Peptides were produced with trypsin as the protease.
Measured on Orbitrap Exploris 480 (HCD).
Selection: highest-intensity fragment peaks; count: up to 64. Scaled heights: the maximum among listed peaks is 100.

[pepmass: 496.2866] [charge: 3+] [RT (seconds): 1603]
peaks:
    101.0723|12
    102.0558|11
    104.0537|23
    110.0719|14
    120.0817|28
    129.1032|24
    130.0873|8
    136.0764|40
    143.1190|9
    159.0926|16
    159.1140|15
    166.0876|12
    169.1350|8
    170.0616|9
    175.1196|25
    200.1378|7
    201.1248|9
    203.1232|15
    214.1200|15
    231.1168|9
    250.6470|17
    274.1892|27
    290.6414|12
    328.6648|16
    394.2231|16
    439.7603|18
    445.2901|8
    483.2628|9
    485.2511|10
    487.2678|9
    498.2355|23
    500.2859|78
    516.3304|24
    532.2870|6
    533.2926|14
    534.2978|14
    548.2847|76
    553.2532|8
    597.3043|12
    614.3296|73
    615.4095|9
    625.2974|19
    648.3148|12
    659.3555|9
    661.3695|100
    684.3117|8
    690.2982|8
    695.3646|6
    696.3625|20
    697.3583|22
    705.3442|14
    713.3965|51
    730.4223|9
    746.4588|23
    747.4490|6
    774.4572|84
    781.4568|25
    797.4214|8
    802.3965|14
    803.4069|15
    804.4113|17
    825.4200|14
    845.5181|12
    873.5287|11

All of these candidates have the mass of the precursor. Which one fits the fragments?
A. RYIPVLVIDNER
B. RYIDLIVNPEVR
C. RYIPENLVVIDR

RYIDLIVNPEVR, candidate B. Match counts for b and y ions: 1 for A, 10 for B and 2 for C.

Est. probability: 99%
Matched peaks: y1 +R 175.1196 | y2 +V 274.1892 | y4 +PE 500.2859 | y4(2+) 250.6470 | y5 +N 614.3296 | y6 +V 713.3965 | b4 548.2847 | b5 +L 661.3695 | b6 +I 774.4572 | b7 +V 873.5287 | y4-NH3 483.2628 | y5-NH3 597.3043 | y6-NH3 696.3625 | b9-NH3(2+) 534.2978 | a6 746.4588 | int(VN) 214.1200 | E immonium 102.0558 | Y immonium 136.0764